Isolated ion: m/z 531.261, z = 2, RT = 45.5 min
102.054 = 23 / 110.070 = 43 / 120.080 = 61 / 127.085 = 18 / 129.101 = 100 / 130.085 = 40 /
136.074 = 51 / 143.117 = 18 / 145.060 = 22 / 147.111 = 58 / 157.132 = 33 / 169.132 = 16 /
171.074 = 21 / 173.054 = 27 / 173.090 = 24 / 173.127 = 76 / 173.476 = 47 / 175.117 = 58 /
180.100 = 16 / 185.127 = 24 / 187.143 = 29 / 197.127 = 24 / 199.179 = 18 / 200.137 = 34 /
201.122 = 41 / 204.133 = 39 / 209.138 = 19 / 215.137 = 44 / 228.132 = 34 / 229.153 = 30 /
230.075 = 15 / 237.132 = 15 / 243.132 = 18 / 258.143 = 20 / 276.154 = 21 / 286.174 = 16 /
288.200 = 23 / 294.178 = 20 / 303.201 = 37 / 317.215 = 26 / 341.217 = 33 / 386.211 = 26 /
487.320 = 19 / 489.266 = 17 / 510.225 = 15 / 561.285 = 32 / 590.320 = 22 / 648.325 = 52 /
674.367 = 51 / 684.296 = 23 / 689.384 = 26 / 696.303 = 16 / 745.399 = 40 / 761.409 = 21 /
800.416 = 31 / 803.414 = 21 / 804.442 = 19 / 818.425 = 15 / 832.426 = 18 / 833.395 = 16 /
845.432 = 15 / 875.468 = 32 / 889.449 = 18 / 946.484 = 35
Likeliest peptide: N[Deamidated]GGSAIDAVEK
Estimated probability: 0.95
Theoretical neutral mass: 1060.5037 Da
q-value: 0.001
Source protein: Isoaspartyl peptidase/L-asparaginase (ROHU_019801, A0A498N7Y2)
Location: 39-49
Species: Labeo rohita
Precursor neutral mass: 1060.507 Da
Stretches of unproven order: D7-V9
Ions assigned: imm(E) at 102.054, y1-H2O at 129.101, y1-NH3 at 130.085, a2 at 145.060, y1 at 147.111, b2 at 173.054, b3 at 230.075, y2-H2O at 258.143, y2 at 276.154, y5 at 561.285, y6 at 674.367, y7 at 745.399, y8 at 832.426, y9 at 889.449, y10 at 946.484

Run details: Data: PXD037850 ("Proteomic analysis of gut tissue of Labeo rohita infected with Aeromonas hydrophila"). The sample under study is from Labeo rohita. Sample details: material: intestine tissue; treatment: vehicle (PBS injection); time: 48 hours post infection. enzyme=trypsin. Spectra were acquired by HCD fragmentation; the instrument was Orbitrap Fusion.